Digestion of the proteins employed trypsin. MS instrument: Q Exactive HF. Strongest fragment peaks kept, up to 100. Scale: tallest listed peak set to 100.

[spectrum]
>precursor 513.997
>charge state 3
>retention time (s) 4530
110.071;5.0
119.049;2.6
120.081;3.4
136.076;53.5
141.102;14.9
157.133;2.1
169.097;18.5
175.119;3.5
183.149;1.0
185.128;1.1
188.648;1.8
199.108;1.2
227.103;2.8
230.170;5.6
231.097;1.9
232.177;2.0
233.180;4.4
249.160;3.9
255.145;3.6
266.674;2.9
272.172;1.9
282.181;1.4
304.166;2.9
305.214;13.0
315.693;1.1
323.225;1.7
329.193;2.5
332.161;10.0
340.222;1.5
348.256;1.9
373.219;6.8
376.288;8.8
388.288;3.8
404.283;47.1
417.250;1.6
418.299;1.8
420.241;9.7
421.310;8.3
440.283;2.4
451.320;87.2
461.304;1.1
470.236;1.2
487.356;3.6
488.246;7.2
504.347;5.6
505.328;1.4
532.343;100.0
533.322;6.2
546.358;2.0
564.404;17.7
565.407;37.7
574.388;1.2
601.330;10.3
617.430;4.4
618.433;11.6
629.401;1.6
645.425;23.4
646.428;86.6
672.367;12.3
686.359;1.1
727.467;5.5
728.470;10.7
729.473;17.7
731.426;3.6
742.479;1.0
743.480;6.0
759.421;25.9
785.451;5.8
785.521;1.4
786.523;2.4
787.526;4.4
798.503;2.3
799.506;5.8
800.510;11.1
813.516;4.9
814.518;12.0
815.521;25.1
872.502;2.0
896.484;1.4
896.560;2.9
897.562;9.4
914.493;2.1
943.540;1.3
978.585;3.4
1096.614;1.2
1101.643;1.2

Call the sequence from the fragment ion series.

Precursor record: m/z 513.997 | charge 3+ | neutral mass 1538.969 Da.

The y ladder begins at 19.018 (water plus a proton) and is read from the C-terminus:
y1 451.320: +432.302 = K(+304.21)
y2 564.404: +113.084 = L/I
y3 727.467: +163.063 = Y
y4 798.503: +71.036 = A
Delta mass, final y ion to intact peptide (MH+): 741.47 = residues left unassigned

Take a proton (1.007) as the start and read the b series from the N-terminus:
b1 404.283: +403.276 = V with the terminal +304.21
b2 532.343: +128.060 = Q
b3 645.425: +113.082 = L/I
b4 742.479: +97.054 = P
b5 813.516: +71.037 = A
Gap between the last b ion and the whole peptide (MH+, less water): 708.45 = residues left unassigned

The matching sequence is (tmtpro)-VQLPAYLK(tmtpro), which has a calculated mass of 1538.968 Da. Note that the steps do not separate L from I.

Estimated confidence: 99%
Fragment matches: 451.320: y1 +K(tmtpro), 564.404: y2 +L, 727.467: y3 +Y, 798.503: y4 +A, 404.283: b1 +(tmtpro)-V, 532.343: b2 +Q, 645.425: b3 +L, 742.479: b4 +P, 813.516: b5 +A, 376.288: a1, 504.347: a2, 617.430: a3, 785.521: a5, 141.102: internal-PA-CO, 169.097: internal-PA, 282.181: internal-LPA, 332.161: internal-PAY, 136.076: Y immonium, 305.214: tag ion